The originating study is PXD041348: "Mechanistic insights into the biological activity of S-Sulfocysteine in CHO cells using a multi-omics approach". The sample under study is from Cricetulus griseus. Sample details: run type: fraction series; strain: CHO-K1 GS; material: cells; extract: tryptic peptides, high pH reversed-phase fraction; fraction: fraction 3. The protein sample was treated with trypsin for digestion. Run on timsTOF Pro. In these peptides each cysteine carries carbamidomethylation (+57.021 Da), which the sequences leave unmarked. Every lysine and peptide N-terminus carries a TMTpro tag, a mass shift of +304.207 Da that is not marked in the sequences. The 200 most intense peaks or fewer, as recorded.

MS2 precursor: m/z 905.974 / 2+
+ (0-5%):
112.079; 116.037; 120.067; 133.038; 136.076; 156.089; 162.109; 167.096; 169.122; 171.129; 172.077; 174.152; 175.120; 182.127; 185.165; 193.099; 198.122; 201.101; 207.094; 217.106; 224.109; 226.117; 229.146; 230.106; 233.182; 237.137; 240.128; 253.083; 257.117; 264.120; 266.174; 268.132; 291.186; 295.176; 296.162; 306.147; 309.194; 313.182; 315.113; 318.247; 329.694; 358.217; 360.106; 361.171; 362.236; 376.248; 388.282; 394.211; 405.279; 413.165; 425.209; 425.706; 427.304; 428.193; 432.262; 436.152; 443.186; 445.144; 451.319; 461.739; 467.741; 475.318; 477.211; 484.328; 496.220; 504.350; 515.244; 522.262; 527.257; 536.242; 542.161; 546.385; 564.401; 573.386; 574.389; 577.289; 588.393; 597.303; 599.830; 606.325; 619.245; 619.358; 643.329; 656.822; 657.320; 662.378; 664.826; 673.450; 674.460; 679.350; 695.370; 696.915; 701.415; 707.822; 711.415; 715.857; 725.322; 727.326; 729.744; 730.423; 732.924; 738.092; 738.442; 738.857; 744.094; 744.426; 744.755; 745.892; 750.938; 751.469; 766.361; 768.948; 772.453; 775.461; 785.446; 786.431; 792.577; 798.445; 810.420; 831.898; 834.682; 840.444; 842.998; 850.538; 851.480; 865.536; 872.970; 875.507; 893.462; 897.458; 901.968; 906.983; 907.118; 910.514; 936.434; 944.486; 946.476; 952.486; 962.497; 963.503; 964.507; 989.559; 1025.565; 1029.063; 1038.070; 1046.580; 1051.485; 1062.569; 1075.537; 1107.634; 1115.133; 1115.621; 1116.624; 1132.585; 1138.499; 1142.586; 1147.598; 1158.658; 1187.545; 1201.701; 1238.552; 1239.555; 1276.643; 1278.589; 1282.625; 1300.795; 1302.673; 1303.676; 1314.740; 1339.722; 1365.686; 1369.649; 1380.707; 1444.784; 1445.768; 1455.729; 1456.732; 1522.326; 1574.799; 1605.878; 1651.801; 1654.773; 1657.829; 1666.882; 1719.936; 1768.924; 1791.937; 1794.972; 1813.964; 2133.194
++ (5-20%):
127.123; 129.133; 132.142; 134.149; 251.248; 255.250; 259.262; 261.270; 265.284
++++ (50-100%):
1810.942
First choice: GLVVSDNGPCLGYR (confidence 60%)
Fragment ions: 175.120 [y(1)+]; 936.434 [y(8)+]; 1138.499 [y(10)+]; 362.236 [b(1)+]; 475.318 [b(2)+]; 574.389 [b(3)+]; 673.450 [b(4)+]; 875.507 [b(6)+]; 989.559 [b(7)+]; 1046.580 [b(8)+]; 546.385 [a(3)+]; 897.458 [parent-NH3++]; 1810.942 [parent+]; 136.076 [imm Y]; 127.123 [reporter]; 129.133 [reporter]; 132.142 [reporter]; 134.149 [reporter]